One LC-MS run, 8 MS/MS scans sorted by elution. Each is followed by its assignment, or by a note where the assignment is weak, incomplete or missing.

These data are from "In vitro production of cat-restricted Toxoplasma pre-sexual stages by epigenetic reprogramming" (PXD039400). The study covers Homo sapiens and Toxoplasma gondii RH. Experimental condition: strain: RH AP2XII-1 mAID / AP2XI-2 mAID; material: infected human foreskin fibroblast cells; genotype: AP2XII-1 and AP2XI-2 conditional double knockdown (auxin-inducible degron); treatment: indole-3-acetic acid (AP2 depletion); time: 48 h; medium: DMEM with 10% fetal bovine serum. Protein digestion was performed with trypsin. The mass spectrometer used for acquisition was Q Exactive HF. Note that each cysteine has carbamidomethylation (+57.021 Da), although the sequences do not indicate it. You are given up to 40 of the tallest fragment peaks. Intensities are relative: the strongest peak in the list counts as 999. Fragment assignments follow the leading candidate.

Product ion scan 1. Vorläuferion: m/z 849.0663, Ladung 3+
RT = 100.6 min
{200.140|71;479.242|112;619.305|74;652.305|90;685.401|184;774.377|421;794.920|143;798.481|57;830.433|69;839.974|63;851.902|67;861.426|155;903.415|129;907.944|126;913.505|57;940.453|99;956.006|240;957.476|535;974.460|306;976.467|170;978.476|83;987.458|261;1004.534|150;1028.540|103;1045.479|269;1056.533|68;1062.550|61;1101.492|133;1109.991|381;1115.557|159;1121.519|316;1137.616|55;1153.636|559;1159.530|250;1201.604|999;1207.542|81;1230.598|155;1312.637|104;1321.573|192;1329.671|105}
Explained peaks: 619.305 (y5), 861.426 (y7), 976.467 (y8), 1201.604 (y10), 1329.671 (y11), 907.944 (y15^2+), 1045.479 (y17^2+), 1109.991 (y18^2+), 1159.530 (y19^2+), 1121.519 (b19^2+), 1312.637 (y11-NH3), 1101.492 (y18-NH3^2+), 1207.542 (y20-NH3^2+), 200.140 (a2)
Candidates, best first:
1) NLVEN(deam)CLDEQQPKDELSVEER | 0.95
Calculated mass: 2544.1650 Da
Share of listed intensity explained: 42%
Neutral mass: 2544.177 Da
Residues whose order the peaks leave open: N1-L2, N5-C6, L7-Q10, P12-K13, E15-L16, S17-E19, E20-R21

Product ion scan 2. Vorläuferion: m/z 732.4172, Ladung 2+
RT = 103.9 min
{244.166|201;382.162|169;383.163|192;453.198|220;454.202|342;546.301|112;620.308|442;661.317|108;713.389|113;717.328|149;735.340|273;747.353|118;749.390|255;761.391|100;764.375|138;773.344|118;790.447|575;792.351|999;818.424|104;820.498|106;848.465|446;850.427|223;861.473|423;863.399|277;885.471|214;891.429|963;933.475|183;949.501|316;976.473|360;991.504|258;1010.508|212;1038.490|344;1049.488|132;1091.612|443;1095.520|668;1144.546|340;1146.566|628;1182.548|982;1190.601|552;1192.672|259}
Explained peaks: 244.166 (y2), 1192.672 (y11), 885.471 (b9)
Candidates, best first:
1) ASLTN(deam)GVLQVHVPK | 0.45
2) GVPAFFRWLSRK | 0.10
The evidence is split between these peptides.
Neutral mass: 1462.820 Da

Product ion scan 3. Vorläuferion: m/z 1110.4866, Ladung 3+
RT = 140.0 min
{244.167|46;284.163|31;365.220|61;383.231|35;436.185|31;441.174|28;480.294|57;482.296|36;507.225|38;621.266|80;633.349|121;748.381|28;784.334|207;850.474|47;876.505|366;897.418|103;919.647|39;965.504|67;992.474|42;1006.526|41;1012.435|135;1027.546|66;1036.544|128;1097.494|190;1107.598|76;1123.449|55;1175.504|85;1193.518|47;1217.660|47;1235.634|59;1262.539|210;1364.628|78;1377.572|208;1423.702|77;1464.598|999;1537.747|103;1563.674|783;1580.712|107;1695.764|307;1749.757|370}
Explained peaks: 244.167 (y2), 480.294 (y4), 876.505 (y7), 1364.628 (y11), 1580.712 (y13), 1695.764 (y14), 1563.674 (y13-NH3), 1749.757 (y15-NH3), 633.349 (int. PWIHV)
Candidates, best first:
1) AVSGAGADLECADGDATADSEEDEDPWIHVPK via the M+2 peak | 0.60
Neutral mass: 3328.438 Da (M+2 peak)

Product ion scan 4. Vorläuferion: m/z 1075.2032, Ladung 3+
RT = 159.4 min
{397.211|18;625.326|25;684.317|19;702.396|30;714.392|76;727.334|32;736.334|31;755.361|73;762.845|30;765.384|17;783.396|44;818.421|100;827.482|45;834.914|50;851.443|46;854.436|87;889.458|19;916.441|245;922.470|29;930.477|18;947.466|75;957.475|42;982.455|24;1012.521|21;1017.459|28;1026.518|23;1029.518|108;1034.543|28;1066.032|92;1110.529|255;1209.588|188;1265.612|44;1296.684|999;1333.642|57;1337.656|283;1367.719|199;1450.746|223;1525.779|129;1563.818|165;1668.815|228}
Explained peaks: 818.421 (y7), 947.466 (y8), 1110.529 (y9), 1209.588 (y10), 1337.656 (y11), 1450.746 (y12), 1563.818 (y13), 957.475 (b8), 736.334 (b13-NH3^2+)
Candidates, best first:
1) KTQTFSTYSDNQSAVLIQVYEGERPMTK via the M+2 peak | 0.60
2) KTQTFSTYSDN(deam)QSAVLIQVYEGERPMTK via the M+1 peak | 0.20
3) KTQTFSTYSDNQ(deam)SAVLIQVYEGERPMTK via the M+1 peak | 0.05
Deamidation and a 13C precursor both add about 1 Da.
Neutral mass: 3222.588 Da (M+2 peak)

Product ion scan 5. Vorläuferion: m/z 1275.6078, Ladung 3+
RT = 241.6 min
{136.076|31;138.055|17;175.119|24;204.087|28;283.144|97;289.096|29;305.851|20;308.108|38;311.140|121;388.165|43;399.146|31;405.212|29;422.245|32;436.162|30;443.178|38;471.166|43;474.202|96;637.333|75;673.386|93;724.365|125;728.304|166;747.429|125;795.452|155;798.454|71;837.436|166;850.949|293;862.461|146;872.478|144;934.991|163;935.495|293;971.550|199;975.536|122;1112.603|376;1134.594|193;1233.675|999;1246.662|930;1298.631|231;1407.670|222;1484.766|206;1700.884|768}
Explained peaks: 422.245 (y3), 637.333 (y5), 724.365 (y6), 837.436 (y7), 1246.662 (y11), 1484.766 (y13), 1407.670 (y26^2+), 311.140 (b2), 474.202 (b3), 405.212 (y3-NH3), 1298.631 (y23-NH3^2+), 283.144 (a2), 388.165 (int. CQV), 436.162 (int. FCQ), 471.166 (int. YFC), 136.076 (immonium Y)
Candidates, best first:
1) YFYFCQVSGGLEAECEVGLQTHPNVVLSSQQFK via the M+3 peak | 0.85
Calculated mass: 3820.7865 Da
Share of listed intensity explained: 35%
Neutral mass: 3823.802 Da (M+3 peak)
Residues whose order the peaks leave open: Y1-F2, F4-V7, S8-Q20, T21-H22, P23-V26, S29-Q30, Q31-K33

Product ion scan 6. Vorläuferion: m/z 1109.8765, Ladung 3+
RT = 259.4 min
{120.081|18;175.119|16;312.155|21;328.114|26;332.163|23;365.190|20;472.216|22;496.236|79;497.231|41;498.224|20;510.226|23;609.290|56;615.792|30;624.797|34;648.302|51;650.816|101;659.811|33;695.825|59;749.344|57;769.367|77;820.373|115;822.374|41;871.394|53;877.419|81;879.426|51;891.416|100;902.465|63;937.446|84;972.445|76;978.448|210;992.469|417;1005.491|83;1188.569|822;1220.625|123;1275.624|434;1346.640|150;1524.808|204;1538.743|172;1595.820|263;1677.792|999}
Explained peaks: 175.119 (y1), 749.344 (y7), 820.373 (y8), 891.416 (y9), 978.448 (y10), 1188.569 (y12), 1275.624 (y13), 1346.640 (y14), 1677.792 (y17), 365.190 (b4), 496.236 (b5), 877.419 (b9), 992.469 (b10), 659.811 (b14^2+), 615.792 (b13-NH3^2+), 650.816 (b14-H2O^2+), 332.163 (int. PSF), 120.081 (immonium F)
Candidates, best first:
1) AVHGMPGNLDPASAAFLPSFASPLSAATGACQGR via the M+1 peak | 0.85
Calculated mass: 3325.5972 Da
Share of listed intensity explained: 69%
Neutral mass: 3326.608 Da (M+1 peak)
Residues whose order the peaks leave open: A1-G4, P6-L9, P11-A14, A15-L17, P18-F20, P23-L24, T28-G33

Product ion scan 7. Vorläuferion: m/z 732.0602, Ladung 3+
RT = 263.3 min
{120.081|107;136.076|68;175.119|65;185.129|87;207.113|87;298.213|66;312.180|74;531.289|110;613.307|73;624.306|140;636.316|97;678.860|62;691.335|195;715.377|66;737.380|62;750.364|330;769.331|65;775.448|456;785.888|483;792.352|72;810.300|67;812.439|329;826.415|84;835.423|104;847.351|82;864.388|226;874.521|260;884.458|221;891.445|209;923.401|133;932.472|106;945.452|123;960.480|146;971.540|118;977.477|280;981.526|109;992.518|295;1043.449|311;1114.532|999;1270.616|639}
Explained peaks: 175.119 (y1), 531.289 (y4), 864.388 (y6), 977.477 (y7), 1114.532 (y8), 1270.616 (y10), 750.364 (y12^2+), 785.888 (y13^2+), 835.423 (y14^2+), 185.129 (b2), 298.213 (b3), 847.351 (y6-NH3), 691.335 (y11-NH3^2+), 826.415 (y14-H2O^2+)
Candidates, best first:
1) LALLNVATQGVHLW(diox)DLQDR | 0.85
Calculated mass: 2193.1542 Da
Share of listed intensity explained: 49%
Neutral mass: 2193.159 Da
Residues whose order the peaks leave open: L1-A2, L4-N5, T8-Q9, G10-V11, W14-D15, L16-D18

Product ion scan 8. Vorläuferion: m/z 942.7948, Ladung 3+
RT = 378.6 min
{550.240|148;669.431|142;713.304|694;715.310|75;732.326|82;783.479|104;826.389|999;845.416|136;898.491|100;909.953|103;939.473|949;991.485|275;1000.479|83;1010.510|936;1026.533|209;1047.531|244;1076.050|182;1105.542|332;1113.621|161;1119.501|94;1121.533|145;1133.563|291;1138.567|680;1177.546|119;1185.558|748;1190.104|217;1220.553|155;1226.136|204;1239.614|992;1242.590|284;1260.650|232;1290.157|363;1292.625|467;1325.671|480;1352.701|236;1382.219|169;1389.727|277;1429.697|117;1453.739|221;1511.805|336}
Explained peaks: 550.240 (y4), 713.304 (y5), 826.389 (y6), 939.473 (y7), 1010.510 (y8), 1138.567 (y9), 1239.614 (y10), 1352.701 (y11), 1453.739 (y12), 909.953 (y15^2+), 991.485 (y16^2+), 1105.542 (y18^2+), 1185.558 (y19^2+), 1292.625 (y21^2+), 732.326 (b6), 845.416 (b7), 1121.533 (y9-NH3)
Candidates, best first:
1) LETLCDLYETLTITQAIIYCNTR + a sodium ion in place of a proton (+21.982 Da) (site open) | 0.90
Neutral mass: 2825.363 Da